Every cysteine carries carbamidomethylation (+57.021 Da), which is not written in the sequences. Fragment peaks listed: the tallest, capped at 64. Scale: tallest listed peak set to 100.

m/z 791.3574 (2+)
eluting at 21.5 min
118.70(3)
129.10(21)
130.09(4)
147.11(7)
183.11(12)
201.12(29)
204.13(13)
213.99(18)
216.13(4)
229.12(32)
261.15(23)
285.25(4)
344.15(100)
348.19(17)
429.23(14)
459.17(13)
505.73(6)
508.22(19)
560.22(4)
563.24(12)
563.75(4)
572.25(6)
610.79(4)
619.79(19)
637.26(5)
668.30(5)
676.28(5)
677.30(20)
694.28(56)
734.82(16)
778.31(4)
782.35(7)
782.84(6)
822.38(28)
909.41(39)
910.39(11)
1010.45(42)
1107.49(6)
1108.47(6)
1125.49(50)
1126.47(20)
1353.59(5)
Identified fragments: y_1 (147.11), y_2 (204.13), y_3 (261.15), y_4 (348.19), y_5 (508.22), y_6 (637.26), y_7 (694.28), y_8 (822.38), y_9 (909.41), y_10 (1010.45), y_10++ (505.73), y_11 (1125.49), y_11++ (563.24), y_12++ (619.79), y_13 (1353.59), y_13++ (677.30), y_14++ (734.82), b_2 (229.12), b_3 (344.15), b_5 (572.25), y_1-H2O (129.10), y_1-NH3 (130.09), y_7-H2O (676.28), y_11-NH3 (1108.47), y_12-H2O++ (610.79), y_13-H2O++ (668.30), a_2 (201.12), precursor-H2O++ (782.35), precursor-NH3++ (782.84), SK internal (216.13), DDLD internal (459.17)
Candidate peptides: {"LDDLDTSKGECSGGK": 0.99}
Molecular formula: C62H104N18O28S
Theoretical neutral mass: 1580.6988 Da
Error: +0.9 ppm
Protein's organism: Dreissena polymorpha
Precursor neutral mass: 1580.700 Da
Stretches of unproven order: none

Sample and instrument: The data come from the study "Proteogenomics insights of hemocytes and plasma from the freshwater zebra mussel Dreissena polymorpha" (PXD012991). Origin (species): Dreissena polymorpha. The peptides result from digestion with trypsin. Instrument for these spectra: Q Exactive.